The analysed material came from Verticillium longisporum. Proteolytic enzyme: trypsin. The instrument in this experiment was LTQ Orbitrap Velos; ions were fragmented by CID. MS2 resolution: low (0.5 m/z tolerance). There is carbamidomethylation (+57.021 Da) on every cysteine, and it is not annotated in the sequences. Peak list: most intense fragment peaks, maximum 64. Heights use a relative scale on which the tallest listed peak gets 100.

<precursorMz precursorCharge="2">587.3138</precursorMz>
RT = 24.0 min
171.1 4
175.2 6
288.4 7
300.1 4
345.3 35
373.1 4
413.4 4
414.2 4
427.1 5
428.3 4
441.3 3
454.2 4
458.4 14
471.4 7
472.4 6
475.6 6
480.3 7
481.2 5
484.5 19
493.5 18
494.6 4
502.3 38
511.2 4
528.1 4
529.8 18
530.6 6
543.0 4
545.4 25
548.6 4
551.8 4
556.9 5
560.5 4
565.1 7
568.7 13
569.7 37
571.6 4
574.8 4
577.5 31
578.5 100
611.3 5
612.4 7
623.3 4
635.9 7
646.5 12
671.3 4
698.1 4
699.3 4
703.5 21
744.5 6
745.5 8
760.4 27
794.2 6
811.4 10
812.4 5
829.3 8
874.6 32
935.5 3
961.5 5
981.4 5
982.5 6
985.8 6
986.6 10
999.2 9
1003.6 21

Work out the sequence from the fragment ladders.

The precursor at m/z 587.3138 with charge 2+ has a neutral mass of 1172.613 Da.

Stepping through the y ions from the C-terminus, beginning from water plus a proton (19.018):
y1 175.2: +156.2 = R
y2 288.4: +113.2 = L/I
y3 345.3: +56.9 = G
y4 458.4: +113.1 = L/I
y5 545.4: +87.0 = S
y6 646.5: +101.1 = T
y7 703.5: +57.0 = G
y8 760.4: +56.9 = G
y9 874.6: +114.2 = N
y10 1003.6: +129.0 = E
MH+ minus the last y ion: 170.0 = a gap that could be A + V, or G + L/I

Beginning at a proton (1.007), read the b ions from the N-terminus:
b2 171.1: +170.1 = a gap that could be A + V, or G + L/I
b4 414.2: +243.1 = a gap that could be D + K/Q, or E + N, or G + W, or R + S
b5 471.4: +57.2 = G

These singly charged ions give only part of the sequence: (170.1 Da)ENGGTSLGLR. L is written for L/I.

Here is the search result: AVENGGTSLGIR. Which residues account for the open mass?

AV accounts for the 170.1 gap (calc. 170.106).
The whole peptide comes to 1172.615 Da, against 1172.613 measured.

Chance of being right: 0.99
Fragment assignments: 171.1 -> b2 | 175.2 -> y1 | 288.4 -> y2 | 345.3 -> y3 | 414.2 -> b4 | 441.3 -> y4-NH3 | 454.2 -> b5-NH3 | 458.4 -> y4 | 471.4 -> b5 | 493.5 -> y10-H2O++ | 502.3 -> y10++ | 545.4 -> y5 | 578.5 -> precursor-H2O++ | 612.4 -> b7-NH3 | 646.5 -> y6 | 699.3 -> b8-NH3 | 703.5 -> y7 | 760.4 -> y8 | 811.4 -> b9-H2O | 874.6 -> y9 | 986.6 -> y10-NH3 | 1003.6 -> y10